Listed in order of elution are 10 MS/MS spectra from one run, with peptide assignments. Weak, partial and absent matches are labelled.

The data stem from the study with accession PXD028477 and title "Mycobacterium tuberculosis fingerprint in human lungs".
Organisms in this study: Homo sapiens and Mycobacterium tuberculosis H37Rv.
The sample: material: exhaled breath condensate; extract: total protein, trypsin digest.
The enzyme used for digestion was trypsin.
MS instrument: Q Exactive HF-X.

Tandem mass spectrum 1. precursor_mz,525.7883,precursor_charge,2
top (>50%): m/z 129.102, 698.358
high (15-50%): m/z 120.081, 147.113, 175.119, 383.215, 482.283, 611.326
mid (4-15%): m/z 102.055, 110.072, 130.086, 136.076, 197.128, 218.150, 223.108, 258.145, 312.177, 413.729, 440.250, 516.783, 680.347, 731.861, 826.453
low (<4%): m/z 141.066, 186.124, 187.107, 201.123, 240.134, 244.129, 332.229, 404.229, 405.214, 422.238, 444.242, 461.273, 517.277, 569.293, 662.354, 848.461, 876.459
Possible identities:
- KE[Dehydrated]LSDIAHR [0.60]
- KELS[Dehydrated]DIAHR [0.25]
- another sequence or form [0.15]
Same sequence; the site is what is uncertain.
Protein: Fructose-bisphosphate aldolase A (ALDOA, P04075)
Peak assignments for the leading candidate:
175.119 y1
312.177 y2
383.215 y3
611.326 y5
698.358 y6
240.134 b2
440.250 b4
876.459 b8
680.347 y6-18
223.108 b2-17
422.238 b4-18
848.461 a8
516.783 precursor-18^2
517.277 precursor-17^2
110.072 imm. H

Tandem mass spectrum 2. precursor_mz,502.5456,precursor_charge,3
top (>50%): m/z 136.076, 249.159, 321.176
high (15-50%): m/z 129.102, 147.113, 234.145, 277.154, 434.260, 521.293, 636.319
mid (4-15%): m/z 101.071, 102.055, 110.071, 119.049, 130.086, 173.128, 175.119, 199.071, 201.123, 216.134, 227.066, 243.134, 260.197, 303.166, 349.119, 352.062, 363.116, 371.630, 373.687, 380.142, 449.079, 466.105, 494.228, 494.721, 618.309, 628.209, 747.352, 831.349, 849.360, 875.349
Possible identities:
- YIC[Cysteinyl]ENQDSISSK [0.85]
- another sequence or form [0.15]
Protein: Albumin (ALB, P02768)
Order not fixed by the main ion series: Y1-I2, C3-E4, N5-Q6
Peak assignments:
147.113 y1
234.145 y2
321.176 y3
434.260 y4
521.293 y5
636.319 y6
277.154 b2
628.209 b4
129.102 y1-18
130.086 y1-17
216.134 y2-18
303.166 y3-18
618.309 y6-18
747.352 y7-17
373.687 y7-18^2
249.159 a2
173.128 int(SI-28)
201.123 int(SI)
352.062 int(C[Cysteinyl]E)
466.105 int(C[Cysteinyl]EN)
101.071 imm. Q
102.055 imm. E
136.076 imm. Y

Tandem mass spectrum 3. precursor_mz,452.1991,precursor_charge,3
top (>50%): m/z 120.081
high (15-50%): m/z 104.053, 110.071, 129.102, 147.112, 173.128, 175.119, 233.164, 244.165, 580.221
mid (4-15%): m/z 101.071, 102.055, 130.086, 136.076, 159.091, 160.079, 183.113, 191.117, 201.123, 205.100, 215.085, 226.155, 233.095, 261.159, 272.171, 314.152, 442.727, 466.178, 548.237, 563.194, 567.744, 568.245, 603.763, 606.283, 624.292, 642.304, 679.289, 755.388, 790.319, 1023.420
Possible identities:
- MTVTDQVNC[Cysteinyl]PK [0.90]
Protein: Apolipoprotein D (APOD, P05090)
Order not fixed by the main ion series: M1-T2, T4-D5
Peak assignments:
147.112 y1
244.165 y2
466.178 y3
580.221 y4
679.289 y5
1023.420 y8
233.095 b2
548.237 b5
129.102 y1-18
130.086 y1-17
226.155 y2-18
563.194 y4-17
790.319 y6-17
603.763 y10-17^2
215.085 b2-18
314.152 b3-18
205.100 a2
101.071 imm. Q
104.053 imm. M

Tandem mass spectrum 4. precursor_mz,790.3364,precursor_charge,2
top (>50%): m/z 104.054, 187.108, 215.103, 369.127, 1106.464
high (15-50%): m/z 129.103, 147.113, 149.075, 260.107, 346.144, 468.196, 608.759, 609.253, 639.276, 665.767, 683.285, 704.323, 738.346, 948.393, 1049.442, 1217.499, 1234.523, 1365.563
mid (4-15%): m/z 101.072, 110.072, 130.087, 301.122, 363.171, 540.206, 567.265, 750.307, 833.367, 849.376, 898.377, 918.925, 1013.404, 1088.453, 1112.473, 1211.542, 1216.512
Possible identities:
- DVMQGTDEHVVC[Cysteinyl]K [0.90]
Protein: Immunoglobulin heavy constant mu (IGHM, P01871)
Order not fixed by the main ion series: D1-V2
Peak assignments:
147.113 y1
369.127 y2
468.196 y3
567.265 y4
704.323 y5
833.367 y6
948.393 y7
1049.442 y8
1106.464 y9
1234.523 y10
1365.563 y11
683.285 y11^2
215.103 b2
346.144 b3
1013.404 b9
1112.473 b10
1211.542 b11
129.103 y1-18
130.087 y1-17
1088.453 y9-18
1216.512 y10-18
1217.499 y10-17
608.759 y10-18^2
609.253 y10-17^2
187.108 a2
260.107 int(MQ)
101.072 imm. Q
104.054 imm. M
110.072 imm. H

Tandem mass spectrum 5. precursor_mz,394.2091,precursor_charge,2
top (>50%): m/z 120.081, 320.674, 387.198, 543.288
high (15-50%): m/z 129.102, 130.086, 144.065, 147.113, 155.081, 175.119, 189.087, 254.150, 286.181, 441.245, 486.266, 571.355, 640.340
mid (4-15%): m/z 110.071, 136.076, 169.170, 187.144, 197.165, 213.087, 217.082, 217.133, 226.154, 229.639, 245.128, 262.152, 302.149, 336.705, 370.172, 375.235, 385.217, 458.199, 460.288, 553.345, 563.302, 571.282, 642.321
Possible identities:
- FPSPSPR [0.55]
- another sequence or form [0.45]
Peak assignments:
175.119 y1
543.288 y5
640.340 y6
320.674 y6^2
245.128 b2
217.133 a2
120.081 imm. F

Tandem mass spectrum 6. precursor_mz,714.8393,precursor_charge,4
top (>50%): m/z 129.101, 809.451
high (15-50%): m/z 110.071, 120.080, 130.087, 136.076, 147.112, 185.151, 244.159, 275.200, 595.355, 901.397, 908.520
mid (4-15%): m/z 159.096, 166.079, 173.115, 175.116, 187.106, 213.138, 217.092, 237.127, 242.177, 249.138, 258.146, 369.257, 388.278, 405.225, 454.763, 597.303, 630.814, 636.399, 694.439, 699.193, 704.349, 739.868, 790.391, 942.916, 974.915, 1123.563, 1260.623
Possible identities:
- LVRPEVDVM[Oxidation]C[Cysteinyl]TAFHDNEETFLKK [0.90]
Protein: Albumin (ALB, P02768)
Order not fixed by the main ion series: L1-R3, P4-E5, V6-D7, D15-K22
Peak assignments:
147.112 y1
1123.563 y9
1260.623 y10
630.814 y10^2
704.349 y11^2
739.868 y12^2
790.391 y13^2
901.397 y14^2
974.915 y15^2
369.257 b3
595.355 b5
809.451 b7
405.225 b7^2
908.520 b8
454.763 b8^2
129.101 y1-18
130.087 y1-17
942.916 y15-64^2
110.071 imm. H
120.080 imm. F

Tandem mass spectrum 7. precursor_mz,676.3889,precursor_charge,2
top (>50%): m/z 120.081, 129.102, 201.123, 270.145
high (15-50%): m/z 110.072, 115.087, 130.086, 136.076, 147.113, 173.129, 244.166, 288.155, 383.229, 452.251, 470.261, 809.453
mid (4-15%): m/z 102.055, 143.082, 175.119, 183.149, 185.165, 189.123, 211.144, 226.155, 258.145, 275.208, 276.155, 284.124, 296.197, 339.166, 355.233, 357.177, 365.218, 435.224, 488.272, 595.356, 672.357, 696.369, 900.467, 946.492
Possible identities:
- KPLLVEPEGLEK [0.80]
- another sequence or form [0.20]
Peak assignments:
147.113 y1
276.155 y2
672.357 y6
900.467 y8
226.155 b2
129.102 y1-18
130.086 y1-17
258.145 y2-18
102.055 imm. E

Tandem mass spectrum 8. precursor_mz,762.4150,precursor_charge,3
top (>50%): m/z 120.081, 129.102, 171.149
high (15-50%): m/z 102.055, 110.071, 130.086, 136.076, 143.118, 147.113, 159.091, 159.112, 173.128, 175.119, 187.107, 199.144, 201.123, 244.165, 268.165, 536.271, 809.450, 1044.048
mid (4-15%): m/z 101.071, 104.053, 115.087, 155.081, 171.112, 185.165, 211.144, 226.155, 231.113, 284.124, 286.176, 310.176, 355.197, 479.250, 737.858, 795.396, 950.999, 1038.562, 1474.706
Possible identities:
- VVSVLTVLHQDWLNGK[Carbamidomethyl]EYK [0.35]
- another sequence or form [0.65]
Peak assignments:
147.113 y1
310.176 y2
795.396 y6
1474.706 y11
737.858 y11^2
950.999 y15^2
1044.048 y17^2
199.144 b2
286.176 b3
129.102 y1-18
130.086 y1-17
268.165 b3-18
171.149 a2
159.112 int(VS-28)
173.128 int(TV-28)
187.107 int(VS)
201.123 int(TV)
101.071 imm. Q
102.055 imm. E
110.071 imm. H
136.076 imm. Y
159.091 imm. W

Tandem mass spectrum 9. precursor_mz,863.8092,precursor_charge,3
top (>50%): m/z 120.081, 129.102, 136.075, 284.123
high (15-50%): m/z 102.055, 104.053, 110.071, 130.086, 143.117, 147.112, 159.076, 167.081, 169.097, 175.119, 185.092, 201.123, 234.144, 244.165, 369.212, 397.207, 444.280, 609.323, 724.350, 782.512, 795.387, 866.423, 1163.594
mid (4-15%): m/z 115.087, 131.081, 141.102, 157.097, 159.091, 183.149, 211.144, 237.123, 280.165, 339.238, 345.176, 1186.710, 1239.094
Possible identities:
- SASNMAIVDVK[Carbamidomethyl]MVSGFIPLKPTVK [0.30]
- another sequence or form [0.70]
Peak assignments:
147.112 y1
444.280 y4
782.512 y7
1186.710 y11
159.076 b2
129.102 y1-18
130.086 y1-17
131.081 a2
339.238 int(PLK)
104.053 imm. M
120.081 imm. F

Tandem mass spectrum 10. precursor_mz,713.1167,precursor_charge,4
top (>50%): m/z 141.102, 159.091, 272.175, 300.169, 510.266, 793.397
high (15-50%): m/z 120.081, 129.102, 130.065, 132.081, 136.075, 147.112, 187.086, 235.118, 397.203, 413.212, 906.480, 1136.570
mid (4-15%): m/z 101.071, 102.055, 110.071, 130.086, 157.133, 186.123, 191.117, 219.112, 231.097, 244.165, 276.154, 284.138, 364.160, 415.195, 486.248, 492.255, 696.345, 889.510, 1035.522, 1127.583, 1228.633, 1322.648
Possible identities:
- LWWLDLK[Carbamidomethyl]SGAQATWTELPWPHEK [0.65]
- LWWLD[Carbamidomethyl]LKSGAQATWTELPWPHEK [0.05]
- another sequence or form [0.30]
Same sequence; the site is what is uncertain.
Peak assignments for the leading candidate:
147.112 y1
276.154 y2
413.212 y3
510.266 y4
696.345 y5
793.397 y6
397.203 y6^2
906.480 y7
1035.522 y8
1136.570 y9
1322.648 y10
300.169 b2
486.248 b3
129.102 y1-18
130.086 y1-17
492.255 y4-18
272.175 a2
231.097 int(TE)
235.118 int(PH)
284.138 int(PW)
364.160 int(PHE)
415.195 int(WLD)
101.071 imm. Q
102.055 imm. E
110.071 imm. H
159.091 imm. W